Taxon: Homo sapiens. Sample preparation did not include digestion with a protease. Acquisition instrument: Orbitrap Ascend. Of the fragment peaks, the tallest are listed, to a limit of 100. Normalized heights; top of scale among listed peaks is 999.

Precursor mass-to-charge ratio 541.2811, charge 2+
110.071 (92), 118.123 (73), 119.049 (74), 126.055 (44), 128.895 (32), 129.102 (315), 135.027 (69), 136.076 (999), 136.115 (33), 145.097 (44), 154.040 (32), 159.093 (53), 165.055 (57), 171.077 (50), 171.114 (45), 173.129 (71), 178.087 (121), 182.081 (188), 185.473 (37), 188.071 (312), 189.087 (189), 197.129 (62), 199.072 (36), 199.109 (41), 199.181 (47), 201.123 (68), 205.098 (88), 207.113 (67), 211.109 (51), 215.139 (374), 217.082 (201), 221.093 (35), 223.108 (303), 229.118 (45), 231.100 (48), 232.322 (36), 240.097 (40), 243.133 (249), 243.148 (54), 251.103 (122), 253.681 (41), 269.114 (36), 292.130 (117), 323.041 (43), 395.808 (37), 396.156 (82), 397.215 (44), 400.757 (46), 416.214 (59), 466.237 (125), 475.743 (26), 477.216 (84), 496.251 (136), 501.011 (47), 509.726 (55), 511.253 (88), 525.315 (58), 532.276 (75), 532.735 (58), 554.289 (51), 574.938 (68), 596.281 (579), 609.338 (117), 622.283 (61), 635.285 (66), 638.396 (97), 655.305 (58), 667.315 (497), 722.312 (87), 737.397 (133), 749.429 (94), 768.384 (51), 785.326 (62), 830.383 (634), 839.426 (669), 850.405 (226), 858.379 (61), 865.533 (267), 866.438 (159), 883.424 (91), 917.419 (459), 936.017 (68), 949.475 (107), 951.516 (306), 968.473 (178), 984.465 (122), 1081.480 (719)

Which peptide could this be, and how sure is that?
IESLQNKSY
Confidence in the match: almost certain, 99%
Competing matches: none close

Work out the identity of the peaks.
136.076 [imm(Y)]; 182.081 [y1]; 215.139 [a2]; 243.133 [b2]; 251.103 [y2-H2O]; 269.114 [y2]; 397.215 [y3]; 511.253 [y4]; 532.276 [precursor-H2O^2+]; 554.289 [b5-NH3]; 622.283 [y5-NH3]; 839.426 [y7]; 968.473 [y8]
Looks chimeric with: SEEQLSRAY, 2+, precursor 541.76. Ions: 217.082 [b2]; 496.251 [y4]; 609.338 [y5]; 737.397 [y6]; 866.438 [y7]